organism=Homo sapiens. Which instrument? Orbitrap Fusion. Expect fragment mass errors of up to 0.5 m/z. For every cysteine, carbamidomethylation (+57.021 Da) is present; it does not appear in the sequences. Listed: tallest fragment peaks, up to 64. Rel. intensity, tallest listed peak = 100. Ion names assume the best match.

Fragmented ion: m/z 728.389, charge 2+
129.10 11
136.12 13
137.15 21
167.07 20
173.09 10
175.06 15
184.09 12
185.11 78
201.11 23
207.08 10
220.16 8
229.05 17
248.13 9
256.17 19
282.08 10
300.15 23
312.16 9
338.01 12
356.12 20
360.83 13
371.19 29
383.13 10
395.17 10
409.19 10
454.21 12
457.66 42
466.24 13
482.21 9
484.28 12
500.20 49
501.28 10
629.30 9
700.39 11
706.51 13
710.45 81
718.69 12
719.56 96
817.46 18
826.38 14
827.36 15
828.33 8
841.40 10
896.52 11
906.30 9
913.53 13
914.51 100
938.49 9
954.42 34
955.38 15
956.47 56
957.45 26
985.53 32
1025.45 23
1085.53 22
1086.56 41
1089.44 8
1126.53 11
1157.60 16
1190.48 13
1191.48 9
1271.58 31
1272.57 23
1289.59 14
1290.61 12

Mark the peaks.
y1 +R[+10.0083] 185.11
y2 +D 300.15
y3 +A 371.19
y4 +E 500.20
y7 +VLD 827.36
y9 +YV 1089.44
y10 +T 1190.48
y11 +V 1289.59
b5 629.30
b7 +VL 841.40
b8 +D 956.47
b9 +E 1085.53
b11 +AD 1271.58
y1-H2O 167.07
y2-H2O 282.08
y4-H2O 482.21
b2-H2O 248.13
b6-H2O 710.45
b8-H2O 938.49
a6 700.39
precursor-H2O(2+) 719.56
immonium Y 136.12
y4 isotope 501.28
y7 isotope 828.33
b8 isotope 957.45
y10 isotope 1191.48
y11 isotope 1290.61

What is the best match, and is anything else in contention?
R[+10.0083]VTYVVLDEADR[+10.0083]
Certainty: 99%

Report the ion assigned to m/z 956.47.
The peak at m/z 956.47 is the ion b8, which here means the first 8 residues (RVTYVVLD), charge 1+.

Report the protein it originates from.
Probable ATP-dependent RNA helicase DDX46 (DDX46, Q7L014), residues 522 to 533.